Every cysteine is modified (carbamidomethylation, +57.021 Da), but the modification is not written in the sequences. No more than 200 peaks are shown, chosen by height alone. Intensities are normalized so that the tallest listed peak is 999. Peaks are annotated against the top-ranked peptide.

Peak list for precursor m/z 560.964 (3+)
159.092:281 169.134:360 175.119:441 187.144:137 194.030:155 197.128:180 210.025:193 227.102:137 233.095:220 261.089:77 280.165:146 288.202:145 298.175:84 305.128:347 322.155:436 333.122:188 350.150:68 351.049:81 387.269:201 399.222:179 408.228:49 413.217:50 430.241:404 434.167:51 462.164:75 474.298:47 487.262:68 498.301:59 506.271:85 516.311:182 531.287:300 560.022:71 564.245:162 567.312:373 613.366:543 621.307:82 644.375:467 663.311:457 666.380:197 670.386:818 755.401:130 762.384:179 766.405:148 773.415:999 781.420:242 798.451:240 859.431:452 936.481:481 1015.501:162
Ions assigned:
m/z 175.119: y1
m/z 288.202: y2
m/z 387.269: y3
m/z 516.311: y4
m/z 613.366: y5
m/z 670.386: y6
m/z 798.451: y7
m/z 1015.501: y9
m/z 298.175: b3
m/z 399.222: b4
m/z 567.312: b6
m/z 666.380: b7
m/z 498.301: y4-H2O
m/z 781.420: y7-NH3
m/z 280.165: b3-H2O
Match: TPVTPAVGCQGPEVLR 0.99
Modifications: only the fixed ones | Theoretical neutral mass: 1679.8665 Da | Explained intensity: 34% | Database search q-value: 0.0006 | Organism: Salmo salar

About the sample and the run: Taxon: Salmo salar. The enzyme used for digestion was trypsin. Acquisition was done on Q Exactive.